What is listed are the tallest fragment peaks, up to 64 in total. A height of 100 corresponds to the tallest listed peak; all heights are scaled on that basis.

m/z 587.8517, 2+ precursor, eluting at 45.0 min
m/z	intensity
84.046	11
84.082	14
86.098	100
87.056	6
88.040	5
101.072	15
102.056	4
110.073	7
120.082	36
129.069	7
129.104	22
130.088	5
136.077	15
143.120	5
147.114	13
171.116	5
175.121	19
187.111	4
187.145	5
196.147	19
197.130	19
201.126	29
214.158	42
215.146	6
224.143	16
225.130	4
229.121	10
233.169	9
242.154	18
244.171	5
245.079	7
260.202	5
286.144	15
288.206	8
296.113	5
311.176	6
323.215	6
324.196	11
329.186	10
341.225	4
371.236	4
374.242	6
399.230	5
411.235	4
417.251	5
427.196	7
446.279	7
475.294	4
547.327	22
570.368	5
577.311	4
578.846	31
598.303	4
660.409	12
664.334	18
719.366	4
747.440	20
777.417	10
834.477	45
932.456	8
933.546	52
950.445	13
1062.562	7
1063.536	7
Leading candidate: QIVSSITASLR (99%)
Mods: none
Precursor mass error: +14.6 ppm
Intensity explained: 56%
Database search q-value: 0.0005
Neutral mass: 1173.689 Da
Peptide ends: one end was not made by the enzyme
Assigned peaks: 84.046 (imm(Q-NH3)), 86.098 (imm(L/I)), 101.072 (a1), 175.121 (y1), 187.111 (int(VS)), 201.126 (int(SI)), 214.158 (a2), 224.143 (b2-H2O), 225.130 (b2-NH3), 242.154 (b2), 288.206 (y2), 323.215 (b3-H2O), 324.196 (b3-NH3), 341.225 (b3), 411.235 (b4-NH3), 446.279 (y4), 547.327 (y5), 578.846 (p-H2O(2+)), 660.409 (y6), 747.440 (y7), 834.477 (y8), 933.546 (y9)

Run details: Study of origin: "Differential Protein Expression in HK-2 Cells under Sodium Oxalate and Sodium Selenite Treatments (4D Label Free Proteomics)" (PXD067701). Taxon: Homo sapiens. The protease used was trypsin. Setup: Q Exactive, HCD.